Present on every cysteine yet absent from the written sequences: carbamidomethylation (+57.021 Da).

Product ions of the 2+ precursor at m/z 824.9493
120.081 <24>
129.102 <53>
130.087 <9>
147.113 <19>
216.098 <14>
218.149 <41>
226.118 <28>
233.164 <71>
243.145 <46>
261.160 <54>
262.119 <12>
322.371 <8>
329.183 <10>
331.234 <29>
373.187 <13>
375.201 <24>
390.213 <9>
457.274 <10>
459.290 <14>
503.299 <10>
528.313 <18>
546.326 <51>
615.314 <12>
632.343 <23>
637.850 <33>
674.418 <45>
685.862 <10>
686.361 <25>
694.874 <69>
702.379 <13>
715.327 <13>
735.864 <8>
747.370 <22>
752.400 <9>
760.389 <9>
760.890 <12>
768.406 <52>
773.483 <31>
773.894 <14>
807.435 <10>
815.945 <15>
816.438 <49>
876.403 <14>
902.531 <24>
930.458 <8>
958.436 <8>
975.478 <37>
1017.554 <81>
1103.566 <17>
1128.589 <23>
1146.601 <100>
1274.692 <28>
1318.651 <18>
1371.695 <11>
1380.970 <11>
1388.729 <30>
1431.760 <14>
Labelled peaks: y1 147.113, y2 218.149, y3 331.234, y4 459.290, y5 546.326, y6 674.418, y7 773.483, y8 902.531, y9 1017.554, y10 1146.601, y11 1274.692, y11²⁺ 637.850, y12 1388.729, y12²⁺ 694.874, y13²⁺ 768.406, b2 261.160, b3 375.201, b4 503.299, b5 632.343, b6 747.370, b7 876.403, b8 975.478, b9 1103.566, b11 1318.651, b12 1431.760, y1-H2O 129.102, y1-NH3 130.087, y5-H2O 528.313, y10-H2O 1128.589, y12-NH3 1371.695, y12-H2O²⁺ 685.862, y12-NH3²⁺ 686.361, b2-H2O 243.145, b5-NH3 615.314, b8-NH3 958.436, a2 233.164, precursor-H2O²⁺ 815.945, precursor-NH3²⁺ 816.438, internal SQ 216.098, internal FN 262.119, internal SQL 329.183, internal FNK 390.213, internal KSQL 457.274, imm F 120.081
Proposed peptide: IFNKEDEVKSQLAK (high)
Formula: C73H121N19O24; Calculated monoisotopic mass: 1647.8832 Da; Intensity explained: 89%; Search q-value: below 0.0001; Taxon: Bacillus atrophaeus

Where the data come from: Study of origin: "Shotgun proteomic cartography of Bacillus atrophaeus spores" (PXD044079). Source species: Bacillus atrophaeus ATCC 9372. The sample: strain: ATCC 9372; material: spores; extract: SDS-PAGE single band, trypsin digest. Enzymatic digestion was performed using trypsin. Instrument = Q Exactive HF.